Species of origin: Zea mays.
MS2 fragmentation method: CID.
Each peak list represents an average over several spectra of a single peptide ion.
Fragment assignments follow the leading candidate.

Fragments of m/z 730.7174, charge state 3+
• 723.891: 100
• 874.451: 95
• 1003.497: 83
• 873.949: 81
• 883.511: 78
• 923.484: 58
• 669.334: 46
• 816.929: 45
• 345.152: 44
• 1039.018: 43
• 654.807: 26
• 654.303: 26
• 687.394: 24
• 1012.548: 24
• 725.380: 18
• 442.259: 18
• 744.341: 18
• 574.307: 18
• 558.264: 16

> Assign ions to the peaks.
345.152 (b3), 442.259 (y9^2+), 558.264 (b5), 574.307 (y6), 654.303 (b11^2+), 654.807 (b11^2+ M+1), 669.334 (y18^3+), 687.394 (y7), 723.891 (y14^2+), 744.341 (b6), 816.929 (y15^2+), 873.949 (y16^2+), 874.451 (y16^2+ M+1), 883.511 (y9), 923.484 (y17^2+), 1003.497 (y18^2+), 1012.548 (y10), 1039.018 (y19^2+)

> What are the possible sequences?
LAC(cam)VNWPSHLEPVLAEGLGK - 99%